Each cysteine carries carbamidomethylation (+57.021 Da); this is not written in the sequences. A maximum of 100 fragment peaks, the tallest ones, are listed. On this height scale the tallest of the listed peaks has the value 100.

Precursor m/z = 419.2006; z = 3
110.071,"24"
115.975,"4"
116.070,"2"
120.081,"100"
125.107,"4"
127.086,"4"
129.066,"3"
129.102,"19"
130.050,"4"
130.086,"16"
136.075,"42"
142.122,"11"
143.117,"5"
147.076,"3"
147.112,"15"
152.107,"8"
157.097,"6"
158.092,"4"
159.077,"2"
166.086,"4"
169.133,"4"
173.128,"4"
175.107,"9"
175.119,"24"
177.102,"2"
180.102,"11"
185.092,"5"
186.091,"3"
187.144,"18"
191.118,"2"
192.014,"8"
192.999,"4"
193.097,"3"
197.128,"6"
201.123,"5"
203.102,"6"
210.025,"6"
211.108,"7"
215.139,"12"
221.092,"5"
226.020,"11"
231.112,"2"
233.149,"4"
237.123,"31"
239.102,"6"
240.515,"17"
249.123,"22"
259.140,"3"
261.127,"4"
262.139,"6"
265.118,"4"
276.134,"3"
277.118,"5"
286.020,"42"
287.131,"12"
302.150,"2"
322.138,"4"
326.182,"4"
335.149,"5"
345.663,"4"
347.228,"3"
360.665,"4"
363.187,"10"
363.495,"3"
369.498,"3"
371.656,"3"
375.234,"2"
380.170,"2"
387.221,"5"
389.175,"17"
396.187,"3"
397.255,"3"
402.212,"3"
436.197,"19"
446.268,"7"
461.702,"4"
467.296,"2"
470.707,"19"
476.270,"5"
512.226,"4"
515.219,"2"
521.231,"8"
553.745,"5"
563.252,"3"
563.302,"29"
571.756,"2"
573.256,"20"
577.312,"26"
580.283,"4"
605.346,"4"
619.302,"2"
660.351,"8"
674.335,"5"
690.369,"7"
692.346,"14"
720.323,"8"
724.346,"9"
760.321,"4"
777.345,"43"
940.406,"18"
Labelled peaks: 120.081 Imm-F, 777.345 y(6), 136.075 Imm-Y, 237.123 TY-28 internal, 110.071 Imm-H, 175.119 y(1), 573.256 y(4), 470.707 y(7)(2+), 436.197 y(3), 940.406 y(7), 187.144 a(2), 389.175 y(6)(2+), 287.131 y(4)(2+), 215.139 b(2), 175.107 TT-28 internal, 720.323 y(5), 521.231 y(8)(2+), 203.102 TT internal, 197.128 b(2)-18, 185.092 TT-18 internal, 335.149 y(2), 221.092 YG internal, 360.665 y(5)(2+), 461.702 y(7)-18(2+), 322.138 TYG internal, 265.118 TY internal, 760.321 y(6)-17, 512.226 y(8)-18(2+), 158.092 y(1)-17, 193.097 YG-28 internal, 571.756 y(9)(2+), 380.170 y(6)-18(2+)
What it could be:
1) LTTYGFHTCR (confidence 0.99)
Modified residues: only the fixed ones | Chemical formula: C55H82N16O16S | Monoisotopic mass: 1254.5815 Da | Backbone bonds with an ion: 9 of 9 | Neutral mass: 1254.580 Da | Stretches of unproven order: none

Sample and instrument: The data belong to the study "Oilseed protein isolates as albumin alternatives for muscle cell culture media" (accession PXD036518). The sample: organism: Brassica napus; material: rapeseed protein isolate; extract: alkaline extraction, acid precipitation, soluble at pH 7.2, ultrafiltration 3 kDa. The protease used was trypsin. Spectra were acquired by HCD fragmentation; the instrument was Orbitrap Exploris 480.